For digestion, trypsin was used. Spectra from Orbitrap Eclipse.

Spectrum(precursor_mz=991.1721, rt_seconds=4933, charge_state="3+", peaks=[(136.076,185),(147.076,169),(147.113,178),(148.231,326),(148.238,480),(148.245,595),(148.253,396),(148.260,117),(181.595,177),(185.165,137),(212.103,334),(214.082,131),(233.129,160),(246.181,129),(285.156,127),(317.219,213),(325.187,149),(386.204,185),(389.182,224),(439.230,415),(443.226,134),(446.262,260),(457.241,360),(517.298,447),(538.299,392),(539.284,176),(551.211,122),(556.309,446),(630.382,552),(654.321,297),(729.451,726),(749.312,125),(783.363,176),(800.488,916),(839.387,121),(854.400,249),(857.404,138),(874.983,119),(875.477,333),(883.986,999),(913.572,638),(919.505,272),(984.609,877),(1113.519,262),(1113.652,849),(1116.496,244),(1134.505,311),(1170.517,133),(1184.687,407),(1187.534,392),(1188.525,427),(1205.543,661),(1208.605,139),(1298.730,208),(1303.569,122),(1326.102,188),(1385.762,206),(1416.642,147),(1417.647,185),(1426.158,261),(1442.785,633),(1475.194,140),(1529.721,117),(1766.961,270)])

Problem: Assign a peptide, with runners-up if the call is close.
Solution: {"GLNTAVGDEGGYAPNLGSNAEALAVIAEAVK": 0.99}

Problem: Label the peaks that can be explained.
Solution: 883.986 [y18²⁺] | 800.488 [y8] | 984.609 [y10] | 1113.652 [y11] | 729.451 [y7] | 1205.543 [b13] | 913.572 [y9] | 1442.785 [y15] | 630.382 [y6] | 517.298 [y5] | 556.309 [b6] | 1188.525 [b13-NH3] | 439.230 [b5-H2O] | 1184.687 [y12] | 538.299 [b6-H2O] | 1187.534 [b13-H2O] | 457.241 [b5] | 212.103 [internal-PN] | 875.477 [y18-NH3²⁺] | 1134.505 [b12] | 919.505 [y19²⁺] | 1766.961 [y18] | 446.262 [y4] | 1116.496 [b12-H2O] | 389.182 [internal-GYAP] | 317.219 [y3] | 1298.730 [y13] | 1385.762 [y14] | 136.076 [imm(Y)] | 1417.647 [b15 M+1] | 386.204 [b4] | 147.113 [y1] | 539.284 [b6-NH3] | 325.187 [internal-PNL] | 1416.642 [b15] | 1208.605 [y25²⁺] | 857.404 [b9] | 246.181 [y2] | 285.156 [b3] | 839.387 [b9-H2O] | 874.983 [y18-H2O²⁺] | 1529.721 [b16]

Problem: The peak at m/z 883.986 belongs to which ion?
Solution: The ion observed at m/z 883.986 is y18²⁺. It represents the last 18 residues (PNLGSNAEALAVIAEAVK), charge 2+.

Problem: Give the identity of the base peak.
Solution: m/z 883.986, ion y18²⁺, the last 18 residues (PNLGSNAEALAVIAEAVK), charge 2+.

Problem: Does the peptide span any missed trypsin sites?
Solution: Zero missed sites.

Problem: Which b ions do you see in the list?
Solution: b3, b4, b5, b6, b9, b12, b13, b15 and b16.